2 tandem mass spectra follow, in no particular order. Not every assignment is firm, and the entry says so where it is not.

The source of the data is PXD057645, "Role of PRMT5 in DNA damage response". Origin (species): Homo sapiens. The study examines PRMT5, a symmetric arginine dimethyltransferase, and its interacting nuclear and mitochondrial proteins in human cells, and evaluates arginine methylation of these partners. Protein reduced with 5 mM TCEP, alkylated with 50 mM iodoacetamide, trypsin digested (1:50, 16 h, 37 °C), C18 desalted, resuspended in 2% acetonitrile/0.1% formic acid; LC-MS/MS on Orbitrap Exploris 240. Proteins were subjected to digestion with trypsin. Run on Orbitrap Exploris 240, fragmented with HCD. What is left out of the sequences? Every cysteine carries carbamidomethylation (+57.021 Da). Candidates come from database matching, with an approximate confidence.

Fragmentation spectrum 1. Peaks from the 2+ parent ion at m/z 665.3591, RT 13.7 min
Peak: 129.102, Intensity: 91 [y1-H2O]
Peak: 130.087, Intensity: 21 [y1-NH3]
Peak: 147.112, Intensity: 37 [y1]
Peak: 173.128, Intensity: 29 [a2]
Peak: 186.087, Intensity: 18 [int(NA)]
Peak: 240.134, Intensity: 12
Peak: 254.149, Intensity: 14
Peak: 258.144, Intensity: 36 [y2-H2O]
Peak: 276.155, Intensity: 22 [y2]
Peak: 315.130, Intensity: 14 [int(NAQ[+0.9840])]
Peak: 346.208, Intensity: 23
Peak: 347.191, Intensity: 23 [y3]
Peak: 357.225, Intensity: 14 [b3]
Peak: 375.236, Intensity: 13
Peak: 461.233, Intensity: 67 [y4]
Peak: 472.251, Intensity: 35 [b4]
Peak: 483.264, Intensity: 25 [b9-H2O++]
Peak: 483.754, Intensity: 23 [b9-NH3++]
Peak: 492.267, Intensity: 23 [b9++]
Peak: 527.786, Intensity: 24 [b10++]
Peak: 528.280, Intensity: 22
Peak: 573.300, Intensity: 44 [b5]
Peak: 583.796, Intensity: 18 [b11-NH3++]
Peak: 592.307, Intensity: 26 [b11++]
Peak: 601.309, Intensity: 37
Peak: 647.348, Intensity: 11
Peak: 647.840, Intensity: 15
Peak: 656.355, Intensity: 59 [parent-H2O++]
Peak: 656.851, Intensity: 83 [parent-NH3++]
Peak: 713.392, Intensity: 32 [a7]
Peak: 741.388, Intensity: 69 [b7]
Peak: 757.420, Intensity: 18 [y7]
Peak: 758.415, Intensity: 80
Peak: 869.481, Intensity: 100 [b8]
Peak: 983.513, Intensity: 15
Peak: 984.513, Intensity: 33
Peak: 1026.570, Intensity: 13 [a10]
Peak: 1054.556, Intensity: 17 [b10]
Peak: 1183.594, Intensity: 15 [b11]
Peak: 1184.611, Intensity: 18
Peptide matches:
1. SIRDTPAKNAQ[+0.9840]K, very strong, 99%
Molecular formula: C55H96N18O20 | Explained intensity: 77% | Bonds covered: 8 of 11 | Organism: Homo sapiens | Neutral mass: 1328.704 Da | Order not fixed by the main ion series: S1-R3, P6-A7

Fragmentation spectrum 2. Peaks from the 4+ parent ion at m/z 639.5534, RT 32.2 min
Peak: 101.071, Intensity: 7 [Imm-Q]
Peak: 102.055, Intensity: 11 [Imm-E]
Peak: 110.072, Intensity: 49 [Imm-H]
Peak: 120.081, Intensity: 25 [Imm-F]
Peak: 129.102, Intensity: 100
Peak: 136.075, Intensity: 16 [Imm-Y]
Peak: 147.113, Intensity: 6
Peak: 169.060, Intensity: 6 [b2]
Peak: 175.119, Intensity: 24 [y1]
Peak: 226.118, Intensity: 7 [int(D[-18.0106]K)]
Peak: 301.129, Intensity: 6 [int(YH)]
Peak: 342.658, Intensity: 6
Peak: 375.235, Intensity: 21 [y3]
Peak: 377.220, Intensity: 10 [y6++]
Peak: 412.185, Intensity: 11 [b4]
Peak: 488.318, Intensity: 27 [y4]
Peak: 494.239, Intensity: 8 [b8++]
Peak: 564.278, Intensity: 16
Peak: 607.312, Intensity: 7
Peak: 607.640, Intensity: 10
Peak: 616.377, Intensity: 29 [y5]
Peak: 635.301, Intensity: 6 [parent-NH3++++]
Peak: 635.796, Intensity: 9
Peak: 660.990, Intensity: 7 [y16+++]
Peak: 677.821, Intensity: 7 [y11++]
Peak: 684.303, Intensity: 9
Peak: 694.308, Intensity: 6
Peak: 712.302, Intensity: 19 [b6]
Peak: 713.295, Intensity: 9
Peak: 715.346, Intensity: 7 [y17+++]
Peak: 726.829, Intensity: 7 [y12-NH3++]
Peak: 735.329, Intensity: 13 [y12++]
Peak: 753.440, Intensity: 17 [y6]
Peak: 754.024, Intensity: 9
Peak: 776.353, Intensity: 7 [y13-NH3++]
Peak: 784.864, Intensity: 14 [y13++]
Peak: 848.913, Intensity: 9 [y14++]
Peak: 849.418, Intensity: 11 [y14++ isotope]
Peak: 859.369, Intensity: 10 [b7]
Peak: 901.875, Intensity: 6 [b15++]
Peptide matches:
1. AD[-18.0106]KDYHFKVDNDENEHQLSLR, moderate, 75%
2. ADKD[-18.0106]YHFKVDNDENEHQLSLR, very weak, 15%
Organism: Homo sapiens | Neutral mass: 2554.184 Da